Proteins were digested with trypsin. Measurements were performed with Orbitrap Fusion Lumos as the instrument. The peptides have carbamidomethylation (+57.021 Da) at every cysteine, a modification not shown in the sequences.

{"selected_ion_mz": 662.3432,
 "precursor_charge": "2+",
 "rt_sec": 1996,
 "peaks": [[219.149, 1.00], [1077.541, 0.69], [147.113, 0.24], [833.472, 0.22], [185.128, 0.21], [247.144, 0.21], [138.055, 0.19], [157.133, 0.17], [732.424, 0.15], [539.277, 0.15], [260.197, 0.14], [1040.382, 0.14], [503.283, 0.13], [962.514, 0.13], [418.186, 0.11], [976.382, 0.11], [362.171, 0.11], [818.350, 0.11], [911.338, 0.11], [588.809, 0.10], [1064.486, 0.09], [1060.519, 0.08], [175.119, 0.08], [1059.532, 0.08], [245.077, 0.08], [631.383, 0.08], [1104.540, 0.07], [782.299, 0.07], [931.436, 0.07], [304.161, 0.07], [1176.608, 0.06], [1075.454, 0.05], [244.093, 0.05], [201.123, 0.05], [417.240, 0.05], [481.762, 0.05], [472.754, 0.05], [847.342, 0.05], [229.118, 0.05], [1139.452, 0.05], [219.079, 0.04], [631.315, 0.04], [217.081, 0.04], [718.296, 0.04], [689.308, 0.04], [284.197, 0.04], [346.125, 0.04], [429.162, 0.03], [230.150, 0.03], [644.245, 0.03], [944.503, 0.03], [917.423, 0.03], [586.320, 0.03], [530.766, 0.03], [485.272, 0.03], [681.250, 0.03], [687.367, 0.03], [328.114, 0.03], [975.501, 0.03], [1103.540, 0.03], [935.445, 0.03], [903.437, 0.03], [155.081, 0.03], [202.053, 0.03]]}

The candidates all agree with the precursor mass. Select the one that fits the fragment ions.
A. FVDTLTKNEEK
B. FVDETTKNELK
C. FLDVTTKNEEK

Answer B: FVDETTKNELK.

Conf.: very strong
Peaks accounted for:
147.11  y_1
217.08  int DE-CO
219.15  a_2
230.15  int TK
244.09  int NE
245.08  int DE
247.14  b_2
260.20  y_2
328.11  int DET-H2O
346.13  int DET
362.17  b_3
417.24  y_7++
472.75  y_8-H2O++
481.76  y_8++
485.27  y_4-H2O
503.28  y_4
530.77  y_9-NH3++
539.28  y_9++
588.81  y_10++
631.38  y_5
732.42  y_6
833.47  y_7
935.45  b_8
944.50  y_8-H2O
962.51  y_8
1059.53  y_9-H2O
1060.52  y_9-NH3
1064.49  b_9
1077.54  y_9
1176.61  y_10
Probable co-eluting peptide: ALVEETDM[Oxidation]DER, charge 2, m/z 662.29; its peaks: y_1 175.12, b_2 185.13, b_3 284.20, y_2 304.16, y_5 681.25, y_6 782.30, y_7 911.34, y_8 1040.38, y_9 1139.45